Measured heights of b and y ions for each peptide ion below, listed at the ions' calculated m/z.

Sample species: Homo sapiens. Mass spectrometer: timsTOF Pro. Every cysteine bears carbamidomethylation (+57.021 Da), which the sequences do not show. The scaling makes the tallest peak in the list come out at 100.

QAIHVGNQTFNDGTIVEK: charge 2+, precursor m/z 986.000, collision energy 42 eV
276.155 45 <y2>,
375.224 40 <y3>,
450.246 100 <b4>,
488.308 50 <y4>,
549.314 58 <b5>,
646.377 41 <y6>,
720.379 17 <b7>,
761.404 36 <y7>,
848.437 40 <b8>,
1022.515 80 <y9>,
1325.623 20 <b12>,
1422.686 62 <y13>,
1521.754 22 <y14>

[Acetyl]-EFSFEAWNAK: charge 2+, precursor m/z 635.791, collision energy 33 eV
319.129 42 <b2>,
332.193 33 <y3>,
406.161 39 <b3>,
518.272 32 <y4>,
553.229 31 <b4>,
589.309 69 <y5>,
682.272 22 <b5>,
718.352 100 <y6>,
753.309 18 <b6>,
865.420 54 <y7>,
952.452 57 <y8>,
1099.521 30 <y9>

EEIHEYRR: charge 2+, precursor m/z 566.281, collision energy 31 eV
259.092 25 <b2>,
331.220 29 <y2>,
372.177 12 <b3>,
494.283 48 <y3>,
509.235 100 <b4>,
623.326 31 <y4>,
638.278 31 <b5>,
760.385 27 <y5>,
801.341 14 <b6>,
873.469 36 <y6>,
957.442 18 <b7>

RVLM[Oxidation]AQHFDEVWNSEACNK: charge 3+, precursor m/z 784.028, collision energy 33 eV
258.652 10 <b4²⁺>,
261.156 92 <y2>,
358.200 59 <b6²⁺>,
421.186 22 <y3>,
426.729 94 <b7²⁺>,
492.223 46 <y4>,
500.263 64 <b8²⁺>,
516.296 66 <b4>,
554.248 49 <y9²⁺>,
557.777 100 <b9²⁺>,
587.333 27 <b5>,
621.266 31 <y5>,
622.298 83 <b10²⁺>,
671.832 63 <b11²⁺>,
708.298 61 <y6>,
715.392 73 <b6>,
764.872 64 <b12²⁺>,
818.346 50 <y13²⁺>,
821.893 42 <b13²⁺>,
822.341 64 <y7>,
852.451 33 <b7>,
865.409 43 <b14²⁺>,
929.931 59 <b15²⁺>,
965.449 15 <b16²⁺>,
999.519 27 <b8>,
1008.420 35 <y8>,
1045.465 51 <b17²⁺>,
1097.488 31 <y18²⁺>,
1102.486 33 <b18²⁺>,
1107.489 52 <y9>,
1236.531 51 <y10>,
1243.589 8 <b10>,
1342.657 22 <b11>,
1351.558 37 <y11>,
1635.686 15 <y13>

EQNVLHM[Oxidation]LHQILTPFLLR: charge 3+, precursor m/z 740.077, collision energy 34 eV
258.108 49 <b2>,
288.203 40 <y2>,
323.208 36 <y5²⁺>,
372.151 20 <b3>,
401.287 34 <y3>,
430.274 58 <y7²⁺>,
471.220 38 <b4>,
548.355 13 <y4>,
550.845 41 <y9²⁺>,
559.774 38 <b9²⁺>,
584.304 23 <b5>,
619.374 34 <y10²⁺>,
623.804 100 <b10²⁺>,
645.408 75 <y5>,
680.346 42 <b11²⁺>,
721.363 42 <b6>,
736.888 36 <b12²⁺>,
746.456 54 <y6>,
749.434 29 <y12²⁺>,
787.411 42 <b13²⁺>,
817.964 54 <y13²⁺>,
859.540 31 <y7>,
868.398 28 <b7>,
874.506 69 <y14²⁺>,
909.472 32 <b15²⁺>,
924.040 33 <y15²⁺>,
972.624 49 <y8>,
981.061 42 <y16²⁺>,
981.482 24 <b8>,
1100.683 41 <y9>,
1118.541 27 <b9>,
1237.742 32 <y10>,
1350.826 57 <y11>,
1359.684 25 <b11>,
1497.861 27 <y12>

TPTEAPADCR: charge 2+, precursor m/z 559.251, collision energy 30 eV
300.155 31 <b3>,
335.150 79 <y2>,
429.198 42 <b4>,
450.177 36 <y3>,
500.235 33 <b5>,
521.214 44 <y4>,
597.288 34 <b6>,
618.266 83 <y5>,
689.304 100 <y6>,
783.352 35 <b8>,
818.346 85 <y7>,
919.394 86 <y8>,
1016.447 26 <y9>

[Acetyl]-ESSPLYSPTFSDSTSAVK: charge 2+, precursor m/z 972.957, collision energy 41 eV
346.124 76 <b3>,
404.250 77 <y4>,
443.177 33 <b4>,
556.261 100 <b5>,
592.330 73 <y6>,
707.357 12 <y7>,
719.325 49 <b6>,
794.389 42 <y8>,
806.357 43 <b7>,
941.457 69 <y9>,
1139.558 12 <y11>,
1226.590 45 <y12>,
1389.653 85 <y13>

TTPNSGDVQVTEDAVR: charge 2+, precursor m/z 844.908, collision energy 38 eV
274.187 51 <y2>,
345.224 58 <y3>,
414.198 41 <b4>,
460.251 78 <y4>,
501.230 20 <b5>,
558.252 97 <b6>,
589.294 86 <y5>,
673.279 77 <b7>,
690.342 100 <y6>,
772.347 84 <b8>,
789.410 84 <y7>,
900.406 15 <b9>,
917.469 68 <y8>,
999.474 18 <b10>,
1016.537 35 <y9>,
1131.564 55 <y10>,
1188.585 55 <y11>,
1229.564 14 <b12>,
1275.618 59 <y12>,
1389.661 31 <y13>